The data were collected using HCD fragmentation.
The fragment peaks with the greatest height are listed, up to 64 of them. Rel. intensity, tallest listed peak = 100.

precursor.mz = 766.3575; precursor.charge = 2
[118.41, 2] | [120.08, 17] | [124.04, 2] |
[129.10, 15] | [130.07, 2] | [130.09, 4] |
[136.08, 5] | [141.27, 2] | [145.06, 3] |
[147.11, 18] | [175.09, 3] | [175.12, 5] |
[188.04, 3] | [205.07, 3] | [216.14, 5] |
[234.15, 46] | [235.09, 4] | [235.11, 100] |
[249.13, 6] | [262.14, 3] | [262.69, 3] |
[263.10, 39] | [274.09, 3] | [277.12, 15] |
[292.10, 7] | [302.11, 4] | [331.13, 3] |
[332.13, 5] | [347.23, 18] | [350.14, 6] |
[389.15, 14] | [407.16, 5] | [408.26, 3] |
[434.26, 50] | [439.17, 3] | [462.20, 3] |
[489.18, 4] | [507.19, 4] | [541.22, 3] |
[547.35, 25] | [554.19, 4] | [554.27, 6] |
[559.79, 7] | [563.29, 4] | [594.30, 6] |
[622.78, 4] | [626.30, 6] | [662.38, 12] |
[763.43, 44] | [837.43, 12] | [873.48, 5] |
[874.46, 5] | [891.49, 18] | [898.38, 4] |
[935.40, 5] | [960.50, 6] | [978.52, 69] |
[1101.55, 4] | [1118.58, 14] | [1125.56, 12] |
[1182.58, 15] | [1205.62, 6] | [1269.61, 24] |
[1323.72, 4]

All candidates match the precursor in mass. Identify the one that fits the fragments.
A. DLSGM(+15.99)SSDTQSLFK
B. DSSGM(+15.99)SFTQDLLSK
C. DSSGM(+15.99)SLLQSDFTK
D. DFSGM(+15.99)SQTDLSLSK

Answer: D
How many b and y ions does each candidate match? 1 for A, 3 for B, 2 for C and 17 for D.

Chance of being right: 99%
Peak annotations:
* 120.08 = imm. F
* 129.10 = y1-H2O
* 130.09 = y1-NH3
* 145.06 = int(SG)
* 147.11 = y1
* 205.07 = int(GM(+15.99))
* 216.14 = y2-H2O
* 234.15 = y2
* 235.11 = a2
* 263.10 = b2
* 274.09 = int(SGM(+15.99)-H2O)
* 292.10 = int(SGM(+15.99))
* 332.13 = b3-H2O
* 347.23 = y3
* 350.14 = b3
* 389.15 = b4-H2O
* 407.16 = b4
* 434.26 = y4
* 439.17 = int(FSGM(+15.99))
* 547.35 = y5
* 554.19 = b5
* 554.27 = y10-H2O²⁺
* 563.29 = y10²⁺
* 626.30 = y12-H2O²⁺
* 662.38 = y6
* 763.43 = y7
* 873.48 = y8-H2O
* 874.46 = y8-NH3
* 891.49 = y8
* 960.50 = y9-H2O
* 978.52 = y9
* 1118.58 = y11-CH4SO
* 1125.56 = y10
* 1182.58 = y11
* 1205.62 = y12-CH4SO
* 1269.61 = y12